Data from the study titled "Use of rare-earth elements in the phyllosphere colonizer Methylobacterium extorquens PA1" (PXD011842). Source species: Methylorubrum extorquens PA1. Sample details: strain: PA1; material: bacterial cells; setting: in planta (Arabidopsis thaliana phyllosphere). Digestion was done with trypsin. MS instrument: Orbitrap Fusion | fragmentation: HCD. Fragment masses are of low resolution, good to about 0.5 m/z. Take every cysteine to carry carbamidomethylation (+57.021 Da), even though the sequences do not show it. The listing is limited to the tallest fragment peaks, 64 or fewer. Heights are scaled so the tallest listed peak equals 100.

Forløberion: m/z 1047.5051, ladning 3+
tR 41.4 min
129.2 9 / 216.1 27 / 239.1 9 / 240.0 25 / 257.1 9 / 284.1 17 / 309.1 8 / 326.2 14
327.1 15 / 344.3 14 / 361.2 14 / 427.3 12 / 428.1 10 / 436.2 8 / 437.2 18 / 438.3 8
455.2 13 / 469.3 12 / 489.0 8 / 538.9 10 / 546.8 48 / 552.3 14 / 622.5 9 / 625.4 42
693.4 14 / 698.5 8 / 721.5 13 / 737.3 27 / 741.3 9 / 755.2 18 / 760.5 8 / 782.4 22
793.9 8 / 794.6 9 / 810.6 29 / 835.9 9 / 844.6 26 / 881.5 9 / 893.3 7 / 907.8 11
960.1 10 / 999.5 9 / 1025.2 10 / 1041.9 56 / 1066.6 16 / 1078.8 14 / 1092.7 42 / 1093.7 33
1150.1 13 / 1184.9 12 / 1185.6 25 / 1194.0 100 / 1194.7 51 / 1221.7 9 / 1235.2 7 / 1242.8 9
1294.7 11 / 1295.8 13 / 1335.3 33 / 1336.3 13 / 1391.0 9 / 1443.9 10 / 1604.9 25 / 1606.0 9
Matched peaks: 625.4 -> y7 | 810.6 -> y9 | 1092.7 -> y12 | 546.8 -> y12²⁺ | 1221.7 -> y13 | 1604.9 -> y17 | 721.5 -> y22³⁺ | 1194.0 -> y25²⁺ | 1335.3 -> y28²⁺ | 257.1 -> b2 | 129.2 -> b2²⁺ | 344.3 -> b3 | 1025.2 -> b20²⁺ | 326.2 -> b3-H2O | 552.3 -> b5-NH3 | 455.2 -> b4-NH3 or b9²⁺ | 881.5 -> y10 or a9 | 1041.9 -> p-H2O³⁺ | 1093.7 -> y12 M+1 | 1606.0 -> y17 M+1
Putative IDs:
1. QQSQPADPGAVDKVDPNTAEPNAGQPGAAPGR [very likely]
Chemical formula: C130H206N42O49 | Precursor mass error: +0.5 ppm | Bond coverage: 10 of 31 | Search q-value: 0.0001 | Organism: Methylorubrum extorquens | Neutral mass: 3139.493 Da